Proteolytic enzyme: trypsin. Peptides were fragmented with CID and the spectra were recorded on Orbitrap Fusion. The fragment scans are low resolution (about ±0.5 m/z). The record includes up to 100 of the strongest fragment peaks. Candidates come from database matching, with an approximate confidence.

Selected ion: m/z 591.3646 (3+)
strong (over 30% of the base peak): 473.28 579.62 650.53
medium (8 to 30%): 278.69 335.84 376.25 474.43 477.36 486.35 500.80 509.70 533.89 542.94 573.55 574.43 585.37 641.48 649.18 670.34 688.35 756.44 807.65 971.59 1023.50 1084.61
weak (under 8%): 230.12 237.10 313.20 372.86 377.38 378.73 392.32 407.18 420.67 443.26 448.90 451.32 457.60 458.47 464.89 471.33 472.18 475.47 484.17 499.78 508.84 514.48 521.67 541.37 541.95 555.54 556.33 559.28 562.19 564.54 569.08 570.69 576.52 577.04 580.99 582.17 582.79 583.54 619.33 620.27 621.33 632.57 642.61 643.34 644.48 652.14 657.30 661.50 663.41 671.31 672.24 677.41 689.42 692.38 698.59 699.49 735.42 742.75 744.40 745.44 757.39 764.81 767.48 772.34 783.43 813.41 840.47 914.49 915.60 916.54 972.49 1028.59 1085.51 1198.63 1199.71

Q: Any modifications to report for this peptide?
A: Yes; a TMT 6/10/11-plex tag on the N-terminus and a TMT 6/10/11-plex tag on K14.

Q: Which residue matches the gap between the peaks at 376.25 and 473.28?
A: The separation is 97.03, consistent with proline (P) at residue mass 97.05.

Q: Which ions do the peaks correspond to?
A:
376.25	y1 +K[TMT6plex]
473.28	y2 +P
688.35	y4 +NT
508.84	y8²⁺
643.34	b5
756.44	b6 +I
813.41	b7 +G
914.49	b8 +T
971.59	b9 +G
486.35	b9²⁺
1084.61	b10 +L
542.94	b10²⁺
1198.63	b11 +N
650.53	b12²⁺ +T
670.34	y4-H2O
783.43	y5-H2O
840.47	y6-H2O
477.36	b9-H2O²⁺
533.89	b10-H2O²⁺
641.48	b12-H2O²⁺
443.26	a3
585.37	precursor-H2O³⁺
377.38	y1 isotope
474.43	y2 isotope
689.42	y4 isotope
757.39	b6 isotope
915.60	b8 isotope
972.49	b9 isotope
1085.51	b10 isotope
1199.71	b11 isotope

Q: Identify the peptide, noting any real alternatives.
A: [TMT6plex]-LGATAIGTGLNTPK[TMT6plex] - 99%

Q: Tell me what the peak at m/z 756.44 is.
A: The ion at m/z 756.44 is b6, corresponding to the first 6 residues (LGATAI), charge 1+.